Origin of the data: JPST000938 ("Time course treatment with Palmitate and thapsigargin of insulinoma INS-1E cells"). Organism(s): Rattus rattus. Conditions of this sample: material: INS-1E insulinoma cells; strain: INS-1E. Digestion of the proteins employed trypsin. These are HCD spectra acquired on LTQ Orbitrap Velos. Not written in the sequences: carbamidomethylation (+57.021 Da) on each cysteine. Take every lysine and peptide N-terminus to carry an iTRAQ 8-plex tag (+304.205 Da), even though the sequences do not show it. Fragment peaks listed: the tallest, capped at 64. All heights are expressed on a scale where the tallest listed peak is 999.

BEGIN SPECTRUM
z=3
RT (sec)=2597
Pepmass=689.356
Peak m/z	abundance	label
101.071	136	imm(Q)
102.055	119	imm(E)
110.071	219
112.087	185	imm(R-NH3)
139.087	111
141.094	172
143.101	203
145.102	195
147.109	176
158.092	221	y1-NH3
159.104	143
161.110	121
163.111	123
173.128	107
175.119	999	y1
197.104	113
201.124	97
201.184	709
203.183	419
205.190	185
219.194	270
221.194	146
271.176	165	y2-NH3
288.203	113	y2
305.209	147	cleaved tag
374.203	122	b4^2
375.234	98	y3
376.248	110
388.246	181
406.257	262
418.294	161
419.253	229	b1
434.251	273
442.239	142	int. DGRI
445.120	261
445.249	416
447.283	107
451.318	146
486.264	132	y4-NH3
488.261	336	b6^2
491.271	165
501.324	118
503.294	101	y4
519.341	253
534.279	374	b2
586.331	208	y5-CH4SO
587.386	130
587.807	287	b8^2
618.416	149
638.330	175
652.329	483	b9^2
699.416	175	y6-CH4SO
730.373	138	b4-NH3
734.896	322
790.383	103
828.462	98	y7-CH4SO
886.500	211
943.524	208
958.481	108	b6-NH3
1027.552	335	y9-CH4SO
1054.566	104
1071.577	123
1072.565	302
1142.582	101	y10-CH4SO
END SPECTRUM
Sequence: NDGRIDAQEIM(ox)QSLR, probability 99%
Mods: oxidation on M11
Chemical formula: C77[13C]7H144N27[15N]O30S
Matched intensity: 42%
Backbone bonds with an ion: 10 of 14
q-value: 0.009
Measured neutral mass: 2065.046 Da
Stretches of unproven order: G3-R4, I5-D6, A7-Q8, I10-M11